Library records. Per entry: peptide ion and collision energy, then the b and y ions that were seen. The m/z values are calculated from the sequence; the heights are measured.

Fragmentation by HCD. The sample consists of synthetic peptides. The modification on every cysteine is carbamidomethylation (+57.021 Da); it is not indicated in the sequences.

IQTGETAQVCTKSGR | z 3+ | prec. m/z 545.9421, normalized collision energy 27
175.119 0.2 (y1)
232.140 0.5 (y2)
242.150 18.8 (b2)
319.172 1.4 (y3)
343.198 2.5 (b3)
354.677 0.7 (y6++)
404.211 1.0 (y7++)
447.267 0.7 (y4)
468.240 1.7 (y8++)
503.759 4.7 (y9++)
529.262 0.6 (b5)
548.315 1.3 (y5)
554.282 9.7 (y10++)
618.804 3.5 (y11++)
647.314 18.7 (y12++)
697.838 100.0 (y13++)
708.346 4.8 (y6)
761.868 8.6 (y14++)
807.414 3.4 (y7)
935.473 2.4 (y8)
1006.510 1.4 (y9)
1107.557 0.9 (y10)
1293.622 0.2 (y12)

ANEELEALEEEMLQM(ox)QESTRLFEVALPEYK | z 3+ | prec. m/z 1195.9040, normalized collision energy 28
147.113 2.9 (y1)
186.087 19.5 (b2)
310.176 27.1 (y2)
315.130 17.1 (b3)
444.173 16.8 (b4)
536.271 100.0 (y4)
557.257 9.8 (b5)
649.356 12.3 (y5)
686.299 9.8 (b6)
720.393 11.3 (y6)
757.336 13.5 (b7)
776.922 4.4 (y13++)
819.461 6.5 (y7)
870.420 7.7 (b8)
905.473 3.7 (y15++)
948.504 3.9 (y8)
978.990 5.4 (y16++)
999.463 3.9 (b9)
1043.020 4.5 (y17++)
1099.562 8.4 (y18++)
1165.082 6.6 (y19++)
1229.603 6.1 (y20++)
1294.125 6.4 (y21++)
1358.646 10.1 (y22++)
1415.188 5.3 (y23++)
1450.706 6.0 (y24++)
1515.228 3.7 (y25++)

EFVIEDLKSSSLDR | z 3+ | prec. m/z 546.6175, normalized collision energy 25
175.119 3.9 (y1)
245.635 0.3 (y4++)
277.118 8.5 (b2)
289.151 0.3 (y5++)
290.146 0.6 (y2)
332.667 0.6 (y6++)
376.187 2.7 (b3)
396.714 4.1 (y7++)
403.230 1.8 (y3)
453.256 11.4 (y8++)
489.271 0.5 (b4)
490.262 3.9 (y4)
510.770 17.9 (y9++)
575.291 85.3 (y10++)
577.294 3.8 (y5)
631.833 100.0 (y11++)
664.326 12.2 (y6)
681.367 48.2 (y12++)
733.340 0.4 (b6)
754.901 3.3 (y13++)
792.421 2.8 (y7)
846.424 0.5 (b7)
905.505 1.2 (y8)
1020.532 1.0 (y9)
1149.575 0.5 (y10)

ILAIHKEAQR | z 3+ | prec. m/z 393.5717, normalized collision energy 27
175.119 4.0 (y1)
227.175 8.6 (b2)
298.213 1.2 (b3)
303.178 1.1 (y2)
316.180 3.0 (y5++)
374.215 5.7 (y3)
384.709 63.9 (y6++)
441.251 18.6 (y7++)
476.770 91.8 (y8++)
503.257 18.1 (y4)
533.312 100.0 (y9++)
631.352 31.2 (y5)
768.411 18.0 (y6)
881.495 2.0 (y7)